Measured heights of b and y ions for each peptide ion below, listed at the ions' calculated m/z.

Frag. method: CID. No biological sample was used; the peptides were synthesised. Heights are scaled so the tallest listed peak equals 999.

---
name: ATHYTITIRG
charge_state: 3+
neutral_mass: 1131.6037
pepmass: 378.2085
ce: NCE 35
mass: [173.092, 223.640, 232.140, 280.182, 287.635, 310.151, 330.706, 344.177, 345.224, 394.701, 446.272, 451.243, 473.214, 480.767, 529.293, 531.291, 559.356, 574.262, 687.346]
h: [20, 270, 40, 60, 50, 10, 230, 370, 280, 90, 999, 20, 20, 40, 10, 20, 50, 130, 90]
annotation: ["b2+", "y4++", "y2+", "y5++", "b5++", "b3+", "y6++", "b6++", "y3+", "b7++", "y4+", "b8++", "b4+", "y8++", "b9++", "y9++", "y5+", "b5+", "b6+"]

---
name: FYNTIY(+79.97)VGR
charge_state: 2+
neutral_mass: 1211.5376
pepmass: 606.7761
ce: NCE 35
mass: [175.119, 232.140, 287.623, 311.139, 331.209, 344.165, 394.689, 425.182, 451.710, 526.230, 533.242, 574.238, 639.314, 687.323, 788.370, 882.343, 902.413, 981.412, 1038.433, 1065.476]
h: [20, 40, 20, 200, 120, 20, 10, 180, 90, 200, 70, 999, 150, 460, 460, 50, 809, 40, 60, 80]
annotation: ["y1+", "y2+", "y4++", "b2+", "y3+", "y5++", "y6++", "b3+", "y7++", "b4+", "y8++", "y4+", "b5+", "y5+", "y6+", "b6+", "y7+", "b7+", "b8+", "y8+"]

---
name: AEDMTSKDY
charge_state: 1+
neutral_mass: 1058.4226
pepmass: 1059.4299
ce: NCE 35
mass: [316.114, 425.203, 447.154, 512.235, 548.202, 613.283, 635.234, 744.323, 763.329, 859.350, 878.356]
h: [20, 110, 20, 190, 110, 120, 130, 270, 140, 270, 999]
annotation: ["b3+", "y3+", "b4+", "y4+", "b5+", "y5+", "b6+", "y6+", "b7+", "y7+", "b8+"]

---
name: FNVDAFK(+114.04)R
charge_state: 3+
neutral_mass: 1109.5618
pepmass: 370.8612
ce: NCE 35
mass: [175.119, 209.132, 262.119, 282.666, 318.185, 361.187, 375.698, 417.257, 425.233, 468.732, 476.214, 482.254, 547.251, 564.325, 635.362, 694.320, 750.389]
h: [90, 70, 490, 270, 779, 140, 20, 689, 999, 10, 230, 340, 240, 180, 90, 10, 80]
annotation: ["y1+", "y2++", "b2+", "y3++", "y4++", "b3+", "y5++", "y2+", "y6++", "b7++", "b4+", "y7++", "b5+", "y3+", "y4+", "b6+", "y5+"]

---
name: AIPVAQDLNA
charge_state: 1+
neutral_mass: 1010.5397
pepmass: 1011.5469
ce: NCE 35
mass: [452.287, 560.267, 580.345, 631.305, 695.372, 808.456, 827.426, 922.499, 940.510]
h: [30, 40, 50, 100, 130, 310, 999, 430, 60]
annotation: ["b5+", "y5+", "b6+", "y6+", "b7+", "b8+", "y8+", "b9+", "y9+"]

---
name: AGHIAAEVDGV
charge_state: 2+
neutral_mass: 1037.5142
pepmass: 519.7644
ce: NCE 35
mass: [175.108, 266.125, 290.135, 325.666, 375.201, 379.209, 389.203, 432.714, 450.246, 455.735, 461.225, 484.246, 589.283, 650.326, 660.320, 749.394, 773.404, 864.421, 921.442]
h: [163, 35, 314, 58, 163, 116, 197, 325, 209, 23, 732, 70, 105, 639, 70, 999, 23, 593, 349]
annotation: ["y2+", "b3+", "y3+", "b7++", "b8++", "b4+", "y4+", "b9++", "b5+", "y9++", "b10++", "y10++", "y6+", "b7+", "y7+", "b8+", "y8+", "b9+", "b10+"]

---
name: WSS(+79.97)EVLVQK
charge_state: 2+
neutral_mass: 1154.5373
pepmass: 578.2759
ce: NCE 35
mass: [274.119, 275.171, 374.240, 441.117, 441.720, 485.236, 487.324, 570.160, 586.392, 669.228, 715.435, 782.312, 881.380, 882.433, 969.465, 1009.439]
h: [80, 190, 270, 30, 20, 10, 410, 999, 120, 50, 90, 30, 60, 210, 80, 50]
annotation: ["b2+", "y2+", "y3+", "b3+", "y7++", "y8++", "y4+", "b4+", "y5+", "b5+", "y6+", "b6+", "b7+", "y7+", "y8+", "b8+"]